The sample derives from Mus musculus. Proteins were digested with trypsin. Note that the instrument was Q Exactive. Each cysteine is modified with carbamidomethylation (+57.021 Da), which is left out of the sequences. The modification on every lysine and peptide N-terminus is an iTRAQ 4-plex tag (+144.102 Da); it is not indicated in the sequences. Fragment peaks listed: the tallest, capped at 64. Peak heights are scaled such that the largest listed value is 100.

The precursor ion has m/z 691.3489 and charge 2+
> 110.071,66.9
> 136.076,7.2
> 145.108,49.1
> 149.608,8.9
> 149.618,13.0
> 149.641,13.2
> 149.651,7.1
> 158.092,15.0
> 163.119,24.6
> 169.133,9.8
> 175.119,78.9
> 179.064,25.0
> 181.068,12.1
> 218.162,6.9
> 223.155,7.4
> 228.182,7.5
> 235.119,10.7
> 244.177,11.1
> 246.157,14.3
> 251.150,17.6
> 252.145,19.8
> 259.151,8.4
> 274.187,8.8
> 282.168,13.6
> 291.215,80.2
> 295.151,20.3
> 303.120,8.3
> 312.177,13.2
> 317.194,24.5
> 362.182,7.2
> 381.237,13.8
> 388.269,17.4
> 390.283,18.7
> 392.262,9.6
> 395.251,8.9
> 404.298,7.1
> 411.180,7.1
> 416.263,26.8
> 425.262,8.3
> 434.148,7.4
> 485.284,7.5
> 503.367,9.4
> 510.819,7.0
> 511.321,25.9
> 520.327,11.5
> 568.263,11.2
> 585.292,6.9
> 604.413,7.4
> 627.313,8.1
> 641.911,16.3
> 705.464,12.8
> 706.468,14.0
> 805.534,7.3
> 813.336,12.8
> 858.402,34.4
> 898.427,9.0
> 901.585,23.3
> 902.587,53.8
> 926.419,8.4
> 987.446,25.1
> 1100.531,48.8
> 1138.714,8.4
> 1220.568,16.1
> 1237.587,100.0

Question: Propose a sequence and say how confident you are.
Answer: HLESWCIHR (confidence 99%)

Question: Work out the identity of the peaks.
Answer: 110.071 (immonium H), 145.108 (whole tag), 158.092 (y1-NH3+), 175.119 (y1+), 282.168 (b1+), 295.151 (y2-NH3+), 312.177 (y2+), 395.251 (b2+), 411.180 (int. CIH), 425.262 (y3+), 434.148 (int. SWC), 568.263 (y4-NH3+), 585.292 (y4+), 858.402 (y6+), 987.446 (y7+), 1100.531 (y8+)

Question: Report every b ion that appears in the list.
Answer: b1 and b2.

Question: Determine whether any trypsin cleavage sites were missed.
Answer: Count: 0.